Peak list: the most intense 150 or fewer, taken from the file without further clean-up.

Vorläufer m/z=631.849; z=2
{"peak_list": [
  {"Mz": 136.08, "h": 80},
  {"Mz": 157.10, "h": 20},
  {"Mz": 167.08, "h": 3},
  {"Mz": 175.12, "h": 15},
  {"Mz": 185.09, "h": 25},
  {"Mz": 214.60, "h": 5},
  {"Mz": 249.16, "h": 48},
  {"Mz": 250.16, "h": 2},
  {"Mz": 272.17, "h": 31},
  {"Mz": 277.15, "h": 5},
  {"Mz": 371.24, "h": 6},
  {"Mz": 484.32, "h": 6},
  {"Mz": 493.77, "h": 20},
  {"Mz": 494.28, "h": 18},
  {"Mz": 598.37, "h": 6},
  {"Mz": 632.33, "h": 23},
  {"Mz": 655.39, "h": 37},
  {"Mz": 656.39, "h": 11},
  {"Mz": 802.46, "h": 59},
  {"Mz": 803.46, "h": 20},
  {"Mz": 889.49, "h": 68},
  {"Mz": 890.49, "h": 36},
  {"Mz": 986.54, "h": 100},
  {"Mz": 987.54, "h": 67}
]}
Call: IYPSFGNLVPR (very strong)
Modified residues: none
Calculated mass: 1261.6819 Da
Matched intensity: 96%
Bond coverage: 9 of 10
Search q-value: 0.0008
Measured neutral mass: 1261.683 Da
Order not shown by the fragments: I1-Y2
Fragment assignments: 175.12 y1+, 272.17 y2+, 371.24 y3+, 484.32 y4+, 598.37 y5+, 655.39 y6+, 802.46 y7+, 889.49 y8+, 986.54 y9+, 493.77 y9++, 277.15 b2+, 249.16 a2+, 157.10 PS-CO internal, 167.08 PS-H2O internal, 185.09 PS internal, 136.08 Imm-Y, 250.16 a2+ M+1, 494.28 y9++ M+1, 656.39 y6+ M+1, 803.46 y7+ M+1, 890.49 y8+ M+1, 987.54 y9+ M+1

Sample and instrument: Recorded for this sample: organism: Homo sapiens (ancient); material: dental calculus; extract: demineralized, SP3 protein extraction. Digestion enzyme: trypsin. The measurements were made on Q Exactive.